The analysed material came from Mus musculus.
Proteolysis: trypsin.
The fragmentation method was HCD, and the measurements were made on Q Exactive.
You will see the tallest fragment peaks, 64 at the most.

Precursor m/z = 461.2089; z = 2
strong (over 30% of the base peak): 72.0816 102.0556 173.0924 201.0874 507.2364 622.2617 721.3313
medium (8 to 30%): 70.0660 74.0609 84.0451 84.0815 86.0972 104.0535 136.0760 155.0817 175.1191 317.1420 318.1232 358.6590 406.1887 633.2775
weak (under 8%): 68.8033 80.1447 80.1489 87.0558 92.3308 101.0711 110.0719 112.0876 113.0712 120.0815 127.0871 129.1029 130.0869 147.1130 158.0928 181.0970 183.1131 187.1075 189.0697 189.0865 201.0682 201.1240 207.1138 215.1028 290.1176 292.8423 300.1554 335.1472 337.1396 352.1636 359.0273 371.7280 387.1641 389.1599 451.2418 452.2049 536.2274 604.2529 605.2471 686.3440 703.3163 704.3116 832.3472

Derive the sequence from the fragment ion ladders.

The precursor is at m/z 461.2089, its charge is 2+, and its neutral mass is 920.403 Da.

y ions read from the C-terminal end; the starting point is water plus a proton (19.018):
y1 175.1191: +156.1013 = R
y2 335.1472: +160.0281 = C(+57.02)
y3 406.1887: +71.0415 = A
y4 507.2364: +101.0477 = T
y5 622.2617: +115.0253 = D
y6 721.3313: +99.0696 = V
Between the last y ion and the whole peptide (MH+): 200.08 = perhaps A + E (order unknown)

The b ladder begins at 1.007 (a proton) and is read from the N-terminus:
b2 201.0874: +200.0801 = perhaps A + E (order unknown)
b3 300.1554: +99.0680 = V

Together the steps give [gap 200.0801]VDTAC(cam)R, with each open stretch written as its mass.

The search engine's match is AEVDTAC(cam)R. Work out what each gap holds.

AE accounts for the 200.0801 gap (calc. 200.080).
Whole peptide: calculated 920.402 Da, measured 920.403.

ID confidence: 99%
What each peak is:
mz,ion
72.0816,imm(V)
74.0609,imm(T)
84.0451,imm(E-H2O)
102.0556,imm(E)
112.0876,imm(R-NH3)
158.0928,y1-NH3
173.0924,a2
175.1191,y1
187.1075,internal VD-CO
201.0874,b2
215.1028,internal VD
300.1554,b3
317.1420,y2-H2O
318.1232,y2-NH3
335.1472,y2
352.1636,y6-H2O++
389.1599,y3-NH3
406.1887,y3
452.2049,precursor-H2O++
507.2364,y4
604.2529,y5-H2O
622.2617,y5
703.3163,y6-H2O
721.3313,y6